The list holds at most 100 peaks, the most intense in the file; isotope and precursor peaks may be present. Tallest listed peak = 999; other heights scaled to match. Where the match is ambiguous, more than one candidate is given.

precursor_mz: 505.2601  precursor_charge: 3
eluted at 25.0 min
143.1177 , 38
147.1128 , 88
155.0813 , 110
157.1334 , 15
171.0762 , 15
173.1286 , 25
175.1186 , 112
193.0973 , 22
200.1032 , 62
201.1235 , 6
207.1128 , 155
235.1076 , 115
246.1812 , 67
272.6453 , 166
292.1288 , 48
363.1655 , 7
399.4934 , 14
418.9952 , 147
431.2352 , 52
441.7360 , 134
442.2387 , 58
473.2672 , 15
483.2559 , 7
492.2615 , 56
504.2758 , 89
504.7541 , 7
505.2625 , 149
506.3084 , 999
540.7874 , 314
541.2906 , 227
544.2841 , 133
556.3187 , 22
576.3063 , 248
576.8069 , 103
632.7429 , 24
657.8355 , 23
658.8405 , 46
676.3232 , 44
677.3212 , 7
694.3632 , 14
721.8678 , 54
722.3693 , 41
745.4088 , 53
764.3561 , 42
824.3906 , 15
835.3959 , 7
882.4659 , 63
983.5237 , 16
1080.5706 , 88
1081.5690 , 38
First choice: AGAYAPTHEEVAAVK (99%)
Theoretical neutral mass: 1512.7573 Da | Mass error: +0.8 ppm | Share of listed intensity explained: 50% | Bonds covered: 9 of 14
Matched peaks: 540.7874 y10++, 576.3063 y11++, 541.2906 y10++ 13C, 207.1128 internal AY-CO, 505.2625 p+++, 441.7360 y8++, 235.1076 internal AY, 576.8069 y11++ 13C, 147.1128 y1+, 1080.5706 y10+, 246.1812 y2+, 882.4659 y8+, 200.1032 b3+, 442.2387 y8++ 13C, 492.2615 y9++, 721.8678 y14++, 745.4088 y7+, 292.1288 internal GAY, 722.3693 y14++ 13C, 1081.5690 y10+ 13C, 657.8355 y12++, 983.5237 y9+, 483.2559 y9-H2O++, 363.1655 b4+

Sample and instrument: Sample conditions: extract: SP3 protein extraction, tryptic peptides. Protease used: trypsin. Instrument of acquisition: Q Exactive.